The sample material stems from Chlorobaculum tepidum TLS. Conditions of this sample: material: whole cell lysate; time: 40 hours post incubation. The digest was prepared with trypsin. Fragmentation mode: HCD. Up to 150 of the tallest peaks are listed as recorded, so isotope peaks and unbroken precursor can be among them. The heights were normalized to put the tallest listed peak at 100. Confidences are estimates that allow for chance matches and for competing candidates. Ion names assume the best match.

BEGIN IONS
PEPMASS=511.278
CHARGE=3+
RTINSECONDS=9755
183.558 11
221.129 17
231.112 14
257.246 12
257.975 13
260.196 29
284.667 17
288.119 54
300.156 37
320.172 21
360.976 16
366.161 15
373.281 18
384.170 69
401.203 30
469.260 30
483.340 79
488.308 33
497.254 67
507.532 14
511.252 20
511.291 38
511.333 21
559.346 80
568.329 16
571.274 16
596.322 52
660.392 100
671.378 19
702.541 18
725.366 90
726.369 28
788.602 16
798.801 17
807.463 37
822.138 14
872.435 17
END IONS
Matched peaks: 260.196 -> y2; 288.119 -> int. TAD; 300.156 -> int. ADL; 320.172 -> b3-CH4SO; 366.161 -> b3-H2O; 373.281 -> y3; 384.170 -> b3; 401.203 -> int. TADL; 469.260 -> a4; 488.308 -> y4; 497.254 -> b4; 559.346 -> y5; 568.329 -> a5; 571.274 -> b10-H2O++; 596.322 -> b5; 660.392 -> y6; 725.366 -> b6; 726.369 -> b6 isotope; 807.463 -> y7; 872.435 -> b7
Sequences that fit: {"M[Oxidation]VHIVEFTADLIK": 0.99}
PTMs: oxidation on M1
Calculated mass: 1530.8116 Da
Bonds covered: 9 of 12
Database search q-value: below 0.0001
Taxon: Chlorobaculum tepidum